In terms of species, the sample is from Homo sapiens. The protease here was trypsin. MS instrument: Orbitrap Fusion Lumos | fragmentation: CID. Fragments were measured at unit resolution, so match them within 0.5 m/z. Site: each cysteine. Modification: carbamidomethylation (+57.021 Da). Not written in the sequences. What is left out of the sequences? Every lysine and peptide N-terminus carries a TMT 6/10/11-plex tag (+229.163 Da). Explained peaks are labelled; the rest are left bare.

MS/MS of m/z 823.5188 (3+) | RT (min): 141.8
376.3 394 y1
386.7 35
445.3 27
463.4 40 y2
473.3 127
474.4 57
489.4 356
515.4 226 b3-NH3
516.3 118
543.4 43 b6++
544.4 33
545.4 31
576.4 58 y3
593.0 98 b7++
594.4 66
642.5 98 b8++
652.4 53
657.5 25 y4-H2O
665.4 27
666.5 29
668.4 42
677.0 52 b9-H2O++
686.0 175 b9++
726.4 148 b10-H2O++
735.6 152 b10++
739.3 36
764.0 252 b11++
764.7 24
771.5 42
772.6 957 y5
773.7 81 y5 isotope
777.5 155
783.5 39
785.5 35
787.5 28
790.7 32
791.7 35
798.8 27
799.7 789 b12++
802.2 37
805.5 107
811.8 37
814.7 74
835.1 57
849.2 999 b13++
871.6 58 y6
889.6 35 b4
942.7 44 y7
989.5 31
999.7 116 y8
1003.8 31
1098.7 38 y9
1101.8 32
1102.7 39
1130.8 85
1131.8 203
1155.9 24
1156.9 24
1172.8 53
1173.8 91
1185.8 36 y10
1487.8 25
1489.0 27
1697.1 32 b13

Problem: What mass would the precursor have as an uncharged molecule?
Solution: 2467.535 Da = 3 × (m/z − 1.00728).

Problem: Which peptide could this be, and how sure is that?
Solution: QSSKPVVVSVGAVPVLSK
Probability: 99%